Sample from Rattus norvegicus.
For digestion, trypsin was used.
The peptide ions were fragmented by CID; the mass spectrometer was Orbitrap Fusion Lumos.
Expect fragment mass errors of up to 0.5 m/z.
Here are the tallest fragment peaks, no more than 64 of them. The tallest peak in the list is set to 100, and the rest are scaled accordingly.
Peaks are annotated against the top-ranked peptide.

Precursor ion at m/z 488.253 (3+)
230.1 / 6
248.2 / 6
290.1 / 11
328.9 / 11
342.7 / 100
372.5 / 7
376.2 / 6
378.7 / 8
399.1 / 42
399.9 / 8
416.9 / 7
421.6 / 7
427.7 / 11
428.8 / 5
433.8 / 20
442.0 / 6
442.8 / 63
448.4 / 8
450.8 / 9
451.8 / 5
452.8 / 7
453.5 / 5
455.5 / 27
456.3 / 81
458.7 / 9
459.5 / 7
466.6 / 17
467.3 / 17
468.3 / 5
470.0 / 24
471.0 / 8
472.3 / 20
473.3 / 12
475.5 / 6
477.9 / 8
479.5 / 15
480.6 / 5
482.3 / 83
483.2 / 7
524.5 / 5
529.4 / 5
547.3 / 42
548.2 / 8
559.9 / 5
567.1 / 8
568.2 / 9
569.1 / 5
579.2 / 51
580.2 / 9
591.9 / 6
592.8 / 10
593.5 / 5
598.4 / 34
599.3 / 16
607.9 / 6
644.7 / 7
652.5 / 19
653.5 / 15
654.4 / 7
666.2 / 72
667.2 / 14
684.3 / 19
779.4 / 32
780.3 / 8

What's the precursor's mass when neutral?
1461.737 Da, where the mass equals 3 times (m/z − 1.00728).

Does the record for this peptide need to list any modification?
Yes. Modification entry: a TMT 6/10/11-plex tag on the N-terminus and carbamidomethylation on C8.

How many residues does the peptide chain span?
The peptide has 10 residues.

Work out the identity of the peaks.
y4(2+) 290.1, b4(2+) 342.7, b5(2+) 399.1, b6-H2O(2+) 433.8, b6(2+) 442.8, y7(2+) 458.7, b3-H2O 529.4, b3 547.3, b3 M+1 548.2, y4 579.2, y4 M+1 580.2, y5 666.2, y5 M+1 667.2, b4 684.3, y6 779.4, y6 M+1 780.3

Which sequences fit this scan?
(+229.16)-MSVHLSPC(+57.02)FR
Reliability: 99%

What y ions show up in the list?
y4, y5, y6 and y7.

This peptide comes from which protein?
Small ribosomal subunit protein uS17 (Rps11, P62282), residues 109 to 118 (not unique: other genes encoding it, 2).

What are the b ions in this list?
b3, b4, b5 and b6.